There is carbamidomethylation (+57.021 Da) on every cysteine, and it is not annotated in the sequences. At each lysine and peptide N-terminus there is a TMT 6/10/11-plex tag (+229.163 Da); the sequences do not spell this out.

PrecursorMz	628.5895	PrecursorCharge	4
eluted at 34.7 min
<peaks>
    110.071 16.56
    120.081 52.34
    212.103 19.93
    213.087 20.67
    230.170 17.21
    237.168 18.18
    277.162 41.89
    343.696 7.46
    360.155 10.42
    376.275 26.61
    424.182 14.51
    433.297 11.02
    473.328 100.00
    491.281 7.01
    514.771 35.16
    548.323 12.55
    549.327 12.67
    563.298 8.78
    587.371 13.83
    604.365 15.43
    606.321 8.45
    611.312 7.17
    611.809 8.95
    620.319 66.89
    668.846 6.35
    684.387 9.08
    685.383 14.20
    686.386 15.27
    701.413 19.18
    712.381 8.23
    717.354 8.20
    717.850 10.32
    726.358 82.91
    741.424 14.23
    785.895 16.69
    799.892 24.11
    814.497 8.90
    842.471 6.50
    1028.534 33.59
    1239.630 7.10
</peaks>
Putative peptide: FNIHTGEPNPDFVLNNPK
Probability: 0.99
Chemical formula: C109[13C]8H177N27[15N]2O32 | Theoretical neutral mass: 2510.3324 Da | Precursor error: -1.4 ppm | Matched intensity: 82% | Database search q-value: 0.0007
Labelled peaks: 473.328 y2, 726.358 b11^2+, 620.319 b9^2+, 120.081 Imm-F, 514.771 b7^2+, 1028.534 b7, 376.275 y1, 799.892 b12^2+, 213.087 internal PD, 212.103 internal PN, 701.413 y4, 237.168 y2^2+, 230.170 cleaved tag, 110.071 Imm-H, 604.365 b3, 424.182 internal PNPD, 741.424 b4, 587.371 y3, 360.155 internal PDF, 717.850 b11-17^2+, 684.387 y4-17, 611.809 b9-17^2+, 814.497 y5, 563.298 b8^2+, 717.354 b11-18^2+, 611.312 b9-18^2+, 1239.630 b9, 491.281 b2, 842.471 b5, 668.846 b10^2+

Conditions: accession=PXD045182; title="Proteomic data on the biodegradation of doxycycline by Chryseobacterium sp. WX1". Organism of origin: Chryseobacterium sp. P567. Recorded for this sample: strain: WX1; material: cells; time: 24 h; medium: doxycycline degradation medium. Digestion was done with trypsin. Instrument and fragmentation method: Orbitrap Exploris 480, HCD.